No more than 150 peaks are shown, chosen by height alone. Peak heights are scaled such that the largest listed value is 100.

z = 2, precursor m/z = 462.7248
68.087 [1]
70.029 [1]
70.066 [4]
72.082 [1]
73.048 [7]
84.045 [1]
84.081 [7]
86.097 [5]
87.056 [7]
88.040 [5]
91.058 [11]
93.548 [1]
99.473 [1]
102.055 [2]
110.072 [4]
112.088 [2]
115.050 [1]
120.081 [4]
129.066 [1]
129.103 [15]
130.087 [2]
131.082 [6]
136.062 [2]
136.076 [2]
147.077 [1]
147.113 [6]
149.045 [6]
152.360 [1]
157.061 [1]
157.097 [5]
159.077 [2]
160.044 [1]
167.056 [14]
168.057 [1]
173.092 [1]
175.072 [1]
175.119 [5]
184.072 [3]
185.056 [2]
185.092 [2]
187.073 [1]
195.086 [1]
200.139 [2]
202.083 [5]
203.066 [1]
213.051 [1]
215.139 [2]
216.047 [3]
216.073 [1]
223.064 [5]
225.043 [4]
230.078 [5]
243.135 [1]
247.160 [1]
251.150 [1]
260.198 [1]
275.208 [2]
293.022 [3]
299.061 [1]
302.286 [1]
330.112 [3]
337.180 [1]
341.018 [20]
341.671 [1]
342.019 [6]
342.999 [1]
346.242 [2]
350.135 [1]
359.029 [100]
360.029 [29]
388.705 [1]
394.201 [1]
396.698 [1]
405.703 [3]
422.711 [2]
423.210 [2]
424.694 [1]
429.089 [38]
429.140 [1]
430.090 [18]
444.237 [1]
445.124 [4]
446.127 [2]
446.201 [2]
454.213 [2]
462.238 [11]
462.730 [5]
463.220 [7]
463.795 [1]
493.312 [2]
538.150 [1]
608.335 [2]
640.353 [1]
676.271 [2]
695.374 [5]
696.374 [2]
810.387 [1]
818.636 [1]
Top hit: NDSDFAKK
Confidence: 0.90
Also possible: none
Modifications: none
Elemental formula: C39H61N11O15
Calculated mass: 923.4349 Da
Precursor error: +0.2 ppm
Explained intensity: 17%
Bonds covered: 7 of 7
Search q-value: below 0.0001
Observed mass: 923.435 Da
Residues the ladder does not order: none
Annotation:
m/z 84.08: K-17 immonium
m/z 87.06: a1
m/z 88.04: D immonium
m/z 120.08: F immonium
m/z 129.10: y1-18
m/z 130.09: y1-17
m/z 147.11: y1
m/z 202.08: a2
m/z 213.05: b2-17
m/z 230.08: b2
m/z 247.16: y4^2+
m/z 275.21: y2
m/z 346.24: y3
m/z 396.70: y7-18^2+
m/z 405.70: y7^2+
m/z 454.21: precursor-17^2+
m/z 493.31: y4
m/z 608.34: y5
m/z 695.37: y6
m/z 696.37: y6 M+1
m/z 810.39: y7

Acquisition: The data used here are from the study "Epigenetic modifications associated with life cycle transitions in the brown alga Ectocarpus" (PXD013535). The specimen is from Ectocarpus siliculosus. Sample details: strain: Ec32; material: histones from isolated nuclei; extract: acid-extracted histones, SDS-PAGE gel band, protease digest. The protease here was trypsin. Setup: Q Exactive HF-X, HCD.